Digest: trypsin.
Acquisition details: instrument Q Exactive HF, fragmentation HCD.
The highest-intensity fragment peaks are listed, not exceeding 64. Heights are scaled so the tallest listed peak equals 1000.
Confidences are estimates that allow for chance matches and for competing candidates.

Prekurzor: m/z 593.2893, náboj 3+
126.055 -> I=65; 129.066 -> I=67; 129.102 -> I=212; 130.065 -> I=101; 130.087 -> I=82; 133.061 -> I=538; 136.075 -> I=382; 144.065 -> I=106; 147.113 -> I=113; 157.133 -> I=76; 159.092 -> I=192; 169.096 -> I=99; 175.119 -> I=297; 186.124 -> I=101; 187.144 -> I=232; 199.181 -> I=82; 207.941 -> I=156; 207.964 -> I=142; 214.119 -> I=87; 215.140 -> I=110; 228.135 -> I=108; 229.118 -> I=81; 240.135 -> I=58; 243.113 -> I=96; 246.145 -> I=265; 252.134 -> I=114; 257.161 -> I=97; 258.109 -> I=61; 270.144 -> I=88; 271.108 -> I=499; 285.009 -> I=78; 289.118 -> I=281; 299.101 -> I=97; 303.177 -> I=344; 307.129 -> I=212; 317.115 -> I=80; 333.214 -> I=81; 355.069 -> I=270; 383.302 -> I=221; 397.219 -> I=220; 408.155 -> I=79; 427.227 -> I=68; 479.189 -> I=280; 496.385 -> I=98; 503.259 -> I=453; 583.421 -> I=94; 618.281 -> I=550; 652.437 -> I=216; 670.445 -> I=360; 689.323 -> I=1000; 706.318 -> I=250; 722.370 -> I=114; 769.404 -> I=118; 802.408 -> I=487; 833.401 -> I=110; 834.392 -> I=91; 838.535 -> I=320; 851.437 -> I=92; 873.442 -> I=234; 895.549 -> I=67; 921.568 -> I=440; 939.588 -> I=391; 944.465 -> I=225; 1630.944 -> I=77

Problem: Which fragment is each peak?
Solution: 175.119 (y1); 303.177 (y2); 503.259 (y4); 252.134 (y4^2); 618.281 (y5); 689.323 (y6); 802.408 (y7); 873.442 (y8); 257.161 (b2); 408.155 (b3); 479.189 (b4); 706.318 (b6); 240.135 (b2-NH3); 258.109 (ADA internal); 427.227 (ANLQ internal)

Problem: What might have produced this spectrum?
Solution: KQC(triox)ANLQAAIADAEQR (fairly high, 90%)